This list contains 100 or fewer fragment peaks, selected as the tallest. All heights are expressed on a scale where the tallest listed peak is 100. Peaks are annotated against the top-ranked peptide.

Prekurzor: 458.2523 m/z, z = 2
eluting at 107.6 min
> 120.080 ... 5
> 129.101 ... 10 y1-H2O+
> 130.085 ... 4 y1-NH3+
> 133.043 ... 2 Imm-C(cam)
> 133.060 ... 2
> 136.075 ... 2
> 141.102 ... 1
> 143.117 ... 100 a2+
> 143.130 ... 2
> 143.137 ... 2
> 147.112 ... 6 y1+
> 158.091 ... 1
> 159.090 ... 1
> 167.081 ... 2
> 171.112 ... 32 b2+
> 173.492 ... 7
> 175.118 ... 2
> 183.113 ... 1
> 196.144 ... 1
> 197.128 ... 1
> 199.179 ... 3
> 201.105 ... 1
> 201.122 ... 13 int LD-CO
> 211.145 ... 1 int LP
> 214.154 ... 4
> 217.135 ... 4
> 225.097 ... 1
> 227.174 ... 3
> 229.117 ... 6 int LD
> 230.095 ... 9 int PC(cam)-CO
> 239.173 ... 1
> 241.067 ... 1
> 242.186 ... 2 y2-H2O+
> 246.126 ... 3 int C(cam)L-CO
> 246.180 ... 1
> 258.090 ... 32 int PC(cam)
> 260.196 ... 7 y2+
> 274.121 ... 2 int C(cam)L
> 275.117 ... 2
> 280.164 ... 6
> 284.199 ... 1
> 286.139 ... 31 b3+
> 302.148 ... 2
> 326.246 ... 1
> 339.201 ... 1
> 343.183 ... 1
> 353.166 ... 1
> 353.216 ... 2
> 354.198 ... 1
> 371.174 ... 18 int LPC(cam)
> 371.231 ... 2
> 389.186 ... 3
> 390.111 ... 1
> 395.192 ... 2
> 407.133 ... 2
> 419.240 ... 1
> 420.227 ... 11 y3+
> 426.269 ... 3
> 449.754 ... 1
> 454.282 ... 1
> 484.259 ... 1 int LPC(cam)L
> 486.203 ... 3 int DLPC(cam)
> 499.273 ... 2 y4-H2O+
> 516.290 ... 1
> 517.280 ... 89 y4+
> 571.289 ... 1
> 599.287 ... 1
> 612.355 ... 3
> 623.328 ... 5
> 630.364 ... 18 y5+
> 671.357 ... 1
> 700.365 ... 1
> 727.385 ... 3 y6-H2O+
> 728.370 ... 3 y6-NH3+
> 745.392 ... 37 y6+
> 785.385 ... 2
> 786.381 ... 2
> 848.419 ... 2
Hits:
#1 GLDLPC(cam)LK 99%
Modified residues: carbamidomethylation on C6
Chemical formula: C40H70N10O12S
Precursor mass error: +0.6 ppm
Cleavages seen: 6 of 7
Protein match: Interferon-induced helicase C domain-containing protein 1 (Ifih1, Q8R5F7)
Protein positions: 976-983
Precursor neutral mass: 914.490 Da
Order not shown by the fragments: G1-L2

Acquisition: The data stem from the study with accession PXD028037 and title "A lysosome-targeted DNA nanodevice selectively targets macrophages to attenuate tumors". Sample: Mus musculus. The peptides come from proteins digested with trypsin. Setup: Orbitrap Fusion Lumos, HCD.